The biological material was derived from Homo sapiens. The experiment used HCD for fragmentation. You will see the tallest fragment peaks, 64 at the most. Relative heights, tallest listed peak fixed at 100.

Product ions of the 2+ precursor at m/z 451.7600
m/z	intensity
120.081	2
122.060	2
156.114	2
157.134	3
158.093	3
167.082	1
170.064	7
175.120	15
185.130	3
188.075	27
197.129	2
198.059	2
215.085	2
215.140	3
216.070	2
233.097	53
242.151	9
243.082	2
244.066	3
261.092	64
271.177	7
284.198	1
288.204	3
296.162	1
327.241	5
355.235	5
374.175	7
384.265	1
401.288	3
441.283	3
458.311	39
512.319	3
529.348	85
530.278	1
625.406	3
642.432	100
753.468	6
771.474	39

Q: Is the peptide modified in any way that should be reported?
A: Negative.

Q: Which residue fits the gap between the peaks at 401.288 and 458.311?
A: Spacing 57.023 -> glycine (G), residue mass 57.021.

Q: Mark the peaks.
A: y(1) (175.120), y(2) (288.204), y(3) (401.288), y(4) (458.311), y(5) (529.348), y(6) (642.432), y(7) (771.474), b(2) (261.092), b(3) (374.175), y(1)-NH3 (158.093), y(2)-NH3 (271.177), y(3)-NH3 (384.265), y(4)-NH3 (441.283), y(5)-NH3 (512.319), y(6)-NH3 (625.406), y(7)-H2O (753.468), b(2)-H2O (243.082), a(2) (233.097), internal IA-CO (157.134), internal IA (185.130), internal IAG (242.151), internal GLL (284.198), internal IAGL (355.235)

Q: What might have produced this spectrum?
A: MEIAGLLR
Estimated probability: 99%
Could also be: n/a

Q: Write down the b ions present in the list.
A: b2 and b3.

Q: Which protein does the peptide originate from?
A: KN motif and ankyrin repeat domain-containing protein 4 (KANK4, Q5T7N3), residues 977 to 984.

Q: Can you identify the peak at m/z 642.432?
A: What appears at m/z 642.432 is y(6), namely the last 6 residues (IAGLLR), charge 1+.

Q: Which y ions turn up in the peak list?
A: y1, y2, y3, y4, y5, y6 and y7.